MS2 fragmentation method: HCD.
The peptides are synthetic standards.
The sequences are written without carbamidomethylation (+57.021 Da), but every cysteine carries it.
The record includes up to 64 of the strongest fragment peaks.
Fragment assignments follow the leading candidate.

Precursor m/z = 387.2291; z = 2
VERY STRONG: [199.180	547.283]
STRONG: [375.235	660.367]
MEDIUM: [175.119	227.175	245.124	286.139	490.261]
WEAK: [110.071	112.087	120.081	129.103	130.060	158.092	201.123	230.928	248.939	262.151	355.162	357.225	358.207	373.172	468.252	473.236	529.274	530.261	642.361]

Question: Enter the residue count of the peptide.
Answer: 7 residues.

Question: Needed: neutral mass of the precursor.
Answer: It comes to 772.444 Da, via (m/z − 1.00728) × 2.

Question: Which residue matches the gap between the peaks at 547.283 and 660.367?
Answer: Spacing 113.084 -> leucine or isoleucine (L/I), residue mass 113.084.

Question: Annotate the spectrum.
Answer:
ion	m/z
y1	175.119
y2	262.151
y3	375.235
y4	490.261
y5	547.283
y6	660.367
b2	227.175
y1-NH3	158.092
y2-NH3	245.124
y3-H2O	357.225
y3-NH3	358.207
y4-NH3	473.236
y5-H2O	529.274
y5-NH3	530.261
y6-H2O	642.361
a2	199.180
int(LS)	201.123
int(LGD)	286.139
int(GDLS)	373.172
R-NH3 immonium	112.087

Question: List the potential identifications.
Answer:
  LLGDLSR	very high, 99%

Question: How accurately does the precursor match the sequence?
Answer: The calculated m/z is 387.2294, so the error is -0.8 ppm.